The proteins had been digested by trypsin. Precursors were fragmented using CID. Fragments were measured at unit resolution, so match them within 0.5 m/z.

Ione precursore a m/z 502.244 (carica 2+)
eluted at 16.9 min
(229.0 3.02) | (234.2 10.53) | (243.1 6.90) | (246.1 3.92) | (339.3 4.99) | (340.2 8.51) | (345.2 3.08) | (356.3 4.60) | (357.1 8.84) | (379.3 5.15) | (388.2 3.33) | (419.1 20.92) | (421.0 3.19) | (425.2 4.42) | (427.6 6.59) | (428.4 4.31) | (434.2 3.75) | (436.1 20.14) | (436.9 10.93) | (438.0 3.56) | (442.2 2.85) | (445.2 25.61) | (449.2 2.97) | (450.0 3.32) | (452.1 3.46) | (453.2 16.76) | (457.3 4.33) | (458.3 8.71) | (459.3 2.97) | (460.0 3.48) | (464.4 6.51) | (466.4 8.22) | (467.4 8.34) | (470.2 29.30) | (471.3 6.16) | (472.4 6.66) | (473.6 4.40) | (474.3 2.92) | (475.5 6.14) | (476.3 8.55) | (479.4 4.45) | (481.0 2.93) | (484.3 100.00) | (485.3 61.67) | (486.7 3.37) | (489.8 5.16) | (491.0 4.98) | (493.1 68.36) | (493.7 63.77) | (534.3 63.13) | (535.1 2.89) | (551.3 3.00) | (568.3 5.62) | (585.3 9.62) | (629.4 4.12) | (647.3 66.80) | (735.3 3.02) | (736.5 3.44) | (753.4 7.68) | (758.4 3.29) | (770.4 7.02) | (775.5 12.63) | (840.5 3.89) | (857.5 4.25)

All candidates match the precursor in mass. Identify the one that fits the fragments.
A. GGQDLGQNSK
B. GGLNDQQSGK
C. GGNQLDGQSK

C, GGNQLDGQSK. The b and y ion matches total 8 for A, 7 for B and 14 for C.

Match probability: 0.99
Peak annotations: 234.2 y2; 419.1 y4; 534.3 y5; 647.3 y6; 775.5 y7; 445.2 y8(2+); 229.0 b3; 357.1 b4; 470.2 b5; 585.3 b6; 770.4 b8; 857.5 b9; 345.2 y3-NH3; 629.4 y6-H2O; 758.4 y7-NH3; 340.2 b4-NH3; 453.2 b5-NH3; 568.3 b6-NH3; 442.2 a5; 493.1 prec-H2O(2+); 471.3 b5 M+1; 535.1 y5 M+1